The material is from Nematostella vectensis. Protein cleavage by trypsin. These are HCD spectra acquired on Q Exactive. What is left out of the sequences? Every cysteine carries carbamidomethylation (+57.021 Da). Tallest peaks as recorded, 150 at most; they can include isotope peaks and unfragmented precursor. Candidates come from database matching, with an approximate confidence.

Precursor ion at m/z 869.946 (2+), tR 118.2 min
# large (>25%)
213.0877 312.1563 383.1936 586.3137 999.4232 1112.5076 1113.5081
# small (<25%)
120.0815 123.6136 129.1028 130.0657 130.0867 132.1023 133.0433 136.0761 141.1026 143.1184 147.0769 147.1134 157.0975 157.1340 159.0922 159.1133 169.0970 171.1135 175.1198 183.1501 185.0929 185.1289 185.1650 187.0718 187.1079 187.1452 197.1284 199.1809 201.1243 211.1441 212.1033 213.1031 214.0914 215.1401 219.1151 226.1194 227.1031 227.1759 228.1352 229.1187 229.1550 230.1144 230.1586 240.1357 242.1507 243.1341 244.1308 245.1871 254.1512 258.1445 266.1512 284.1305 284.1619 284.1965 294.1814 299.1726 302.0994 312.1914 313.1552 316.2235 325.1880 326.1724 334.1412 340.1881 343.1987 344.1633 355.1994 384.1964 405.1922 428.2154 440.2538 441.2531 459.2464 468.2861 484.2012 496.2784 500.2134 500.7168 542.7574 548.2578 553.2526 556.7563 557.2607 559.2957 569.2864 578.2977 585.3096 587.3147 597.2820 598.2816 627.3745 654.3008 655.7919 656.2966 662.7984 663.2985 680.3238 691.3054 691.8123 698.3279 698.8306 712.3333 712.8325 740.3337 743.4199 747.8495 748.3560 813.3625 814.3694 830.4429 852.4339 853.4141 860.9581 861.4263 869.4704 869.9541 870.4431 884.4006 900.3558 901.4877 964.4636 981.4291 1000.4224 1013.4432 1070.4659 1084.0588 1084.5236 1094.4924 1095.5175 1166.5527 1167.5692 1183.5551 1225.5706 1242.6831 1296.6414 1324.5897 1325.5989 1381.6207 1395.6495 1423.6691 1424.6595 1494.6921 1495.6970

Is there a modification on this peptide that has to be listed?
The answer is no.

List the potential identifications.
VCSHLTDADLPDVALL
Estimated confidence: 0.98

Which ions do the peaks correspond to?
[(132.1023, "y1"), (245.1871, "y2"), (316.2235, "y3"), (627.3745, "y6"), (484.2012, "b4"), (597.2820, "b5"), (698.3279, "b6"), (813.3625, "b7"), (884.4006, "b8"), (999.4232, "b9"), (500.2134, "b9++"), (1112.5076, "b10"), (556.7563, "b10++"), (1324.5897, "b12"), (662.7984, "b12++"), (1423.6691, "b13"), (712.3333, "b13++"), (1494.6921, "b14"), (747.8495, "b14++"), (227.1759, "y2-H2O"), (680.3238, "b6-H2O"), (1094.4924, "b10-H2O"), (569.2864, "a5"), (861.4263, "prec-NH3++"), (284.1965, "internal-VAL"), (302.0994, "internal-DAD"), (312.1563, "internal-PDV"), (326.1724, "internal-DLP"), (383.1936, "internal-PDVA"), (496.2784, "internal-PDVAL"), (133.0433, "immonium C(cam)"), (384.1964, "internal-PDVA 13C"), (500.7168, "b9++ 13C"), (557.2607, "b10++ 13C"), (598.2816, "b5 13C"), (663.2985, "b12++ 13C"), (712.8325, "b13++ 13C"), (748.3560, "b14++ 13C"), (814.3694, "b7 13C"), (1000.4224, "b9 13C"), (1113.5081, "b10 13C"), (1325.5989, "b12 13C"), (1495.6970, "b14 13C")]

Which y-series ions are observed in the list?
y1, y2, y3 and y6.